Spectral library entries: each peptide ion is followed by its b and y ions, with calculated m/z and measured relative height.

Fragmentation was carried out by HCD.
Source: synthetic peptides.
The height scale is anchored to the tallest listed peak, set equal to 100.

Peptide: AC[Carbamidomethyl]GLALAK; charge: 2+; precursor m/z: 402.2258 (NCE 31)
147.113	36	y1
218.150	53	y2
232.075	20	b2
289.096	9	b3
331.234	28	y3
366.707	19	y7²⁺
402.181	14	b4
473.218	4	b5
515.355	13	y5
572.377	100	y6
586.302	2	b6
732.407	19	y7

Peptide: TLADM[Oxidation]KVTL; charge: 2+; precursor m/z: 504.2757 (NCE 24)
132.102	9	y1
215.139	72	b2
233.150	26	y2
286.176	9	b3
388.205	4	b7²⁺
397.210	16	y7²⁺
401.203	2	b4
438.728	15	b8²⁺
453.752	11	y8²⁺
460.313	3	y4
548.238	1	b5
607.348	8	y5
676.333	3	b6
722.375	18	y6
775.402	23	b7
793.412	100	y7
876.450	8	b8
906.496	2	y8

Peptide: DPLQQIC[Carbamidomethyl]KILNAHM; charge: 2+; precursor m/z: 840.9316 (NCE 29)
213.087	6	b2
287.117	27	y2
326.171	8	b3
358.154	8	y3
454.230	14	b4
472.197	12	y4
582.288	12	b5
585.281	10	y5
678.350	14	y11²⁺
695.372	12	b6
697.877	4	b12²⁺
698.365	6	y6
734.892	12	y12²⁺
766.406	25	b13²⁺
783.418	100	y13²⁺
826.460	4	y7
855.403	4	b7
986.491	14	y8
1096.582	6	b9
1099.575	10	y9
1209.666	6	b10
1227.634	8	y10
1323.709	2	b11
1355.692	4	y11
1394.746	6	b12

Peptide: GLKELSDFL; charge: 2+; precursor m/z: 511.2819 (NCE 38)
132.102	100	y1
171.113	12	b2
279.170	33	y2
299.208	13	b3
428.250	50	b4
541.334	27	b5
628.366	10	b6
743.393	36	b7
851.451	7	y7
890.462	5	b8

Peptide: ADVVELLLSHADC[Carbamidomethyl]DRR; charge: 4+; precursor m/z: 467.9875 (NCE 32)
166.114	10	y2²⁺
175.119	17	y1
187.071	32	b2
286.140	21	b3
303.642	9	y4²⁺
310.472	2	y7³⁺
331.220	31	y2
339.482	6	y8³⁺
377.177	7	y9³⁺
396.674	6	y6²⁺
414.872	7	y10³⁺
452.566	5	y11³⁺
465.204	18	y7²⁺
508.720	69	y8²⁺
528.603	3	y13³⁺
565.262	86	y9²⁺
606.278	13	y4
621.804	100	y10²⁺
678.346	99	y11²⁺
742.867	100	y12²⁺
792.402	34	y13²⁺

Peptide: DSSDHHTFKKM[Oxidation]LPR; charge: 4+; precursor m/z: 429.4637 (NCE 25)
175.119	1	y1
203.066	12	b2
272.172	3	y2
330.697	3	y5²⁺
340.125	2	b6²⁺
346.204	2	y8³⁺
385.256	2	y3
391.890	7	y9³⁺
394.744	2	y6²⁺
437.577	24	y10³⁺
468.278	4	y7²⁺
475.919	13	y11³⁺
504.930	100	y12³⁺
518.802	10	y8²⁺
532.291	2	y4
533.940	35	y13³⁺
587.332	8	y9²⁺
655.861	1	y10²⁺
660.386	2	y5

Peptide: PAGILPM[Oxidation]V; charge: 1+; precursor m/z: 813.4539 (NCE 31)
169.097	3	b2
226.119	16	b3
265.122	8	y2
339.203	51	b4
362.174	100	y3
452.287	26	b5
475.258	13	y4
549.340	3	b6
696.375	2	b7

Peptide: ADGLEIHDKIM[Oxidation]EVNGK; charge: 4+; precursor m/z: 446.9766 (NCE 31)
147.113	53	y1
187.071	44	b2
204.134	22	y2
318.177	23	y3
396.201	22	y10³⁺
417.246	23	y4
433.896	12	y11³⁺
476.910	6	y12³⁺
514.605	17	y13³⁺
525.268	19	y9²⁺
533.612	39	y14³⁺
546.288	16	y5
571.954	27	y15³⁺
593.798	100	y10²⁺
650.340	41	y11²⁺
693.324	14	y6
714.861	38	y12²⁺
806.408	12	y7
934.503	6	y8

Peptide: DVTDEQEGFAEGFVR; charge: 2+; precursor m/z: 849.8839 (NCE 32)
175.119	31	y1
215.103	42	b2
274.187	13	y2
316.150	9	b3
421.256	6	y3
431.177	6	b4
478.277	46	y4
560.220	9	b5
607.320	28	y5
678.357	49	y6
688.278	3	b6
817.321	4	b7
825.425	21	y7
874.342	3	b8
882.447	100	y8
1011.489	77	y9
1139.548	50	y10
1268.591	21	y11
1383.618	27	y12
1484.665	17	y13